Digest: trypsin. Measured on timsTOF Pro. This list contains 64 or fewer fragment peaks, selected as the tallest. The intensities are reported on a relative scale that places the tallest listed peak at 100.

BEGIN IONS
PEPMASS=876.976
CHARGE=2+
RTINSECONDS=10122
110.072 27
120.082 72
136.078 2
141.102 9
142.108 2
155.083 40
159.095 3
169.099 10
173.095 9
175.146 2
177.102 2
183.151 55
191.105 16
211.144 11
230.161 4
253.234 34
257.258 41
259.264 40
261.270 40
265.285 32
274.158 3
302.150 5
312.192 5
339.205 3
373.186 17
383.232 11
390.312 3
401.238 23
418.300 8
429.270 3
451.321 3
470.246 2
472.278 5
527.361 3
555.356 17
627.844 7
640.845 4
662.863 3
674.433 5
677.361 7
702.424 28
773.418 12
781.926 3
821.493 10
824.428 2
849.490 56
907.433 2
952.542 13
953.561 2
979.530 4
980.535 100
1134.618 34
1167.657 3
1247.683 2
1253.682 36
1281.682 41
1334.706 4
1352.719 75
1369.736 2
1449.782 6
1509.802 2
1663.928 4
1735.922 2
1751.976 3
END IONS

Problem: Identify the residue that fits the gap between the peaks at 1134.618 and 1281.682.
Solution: The gap comes to 147.064. The residue that fits is phenylalanine (F), residue mass 147.068.

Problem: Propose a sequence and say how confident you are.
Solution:
  [TMTpro]-LHFFMPGFAPLTA: 99%

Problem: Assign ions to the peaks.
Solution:
- 191.105: y2+
- 401.238: y4+
- 472.278: y5+
- 773.418: y8+
- 418.300: b1+
- 555.356: b2+
- 702.424: b3+
- 849.490: b4+
- 980.535: b5+
- 1134.618: b7+
- 1281.682: b8+
- 1352.719: b9+
- 1449.782: b10+
- 781.926: b11++
- 1663.928: b12+
- 173.095: y2-H2O+
- 383.232: y4-H2O+
- 1334.706: b9-H2O+
- 527.361: a2+
- 674.433: a3+
- 952.542: a5+
- 1253.682: a8+
- 141.102: int AP-CO
- 155.083: int PG
- 169.099: int AP
- 183.151: int PL-CO
- 211.144: int PL
- 302.150: int PGF
- 312.192: int PLT
- 373.186: int PGFA
- 110.072: imm H
- 120.082: imm F

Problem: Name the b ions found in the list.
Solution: b1, b2, b3, b4, b5, b7, b8, b9, b10, b11 and b12.

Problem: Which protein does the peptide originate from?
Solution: Melanocyte-stimulating hormone receptor (LOC100760055, A0A9J7GWH7), residues 681 to 693; it is shared, with other genes numbering 6.

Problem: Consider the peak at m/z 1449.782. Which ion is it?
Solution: m/z 1449.782 is identified as b10+, representing the first 10 residues (LHFFMPGFAP), charge 1+.

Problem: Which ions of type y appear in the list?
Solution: y2, y4, y5 and y8.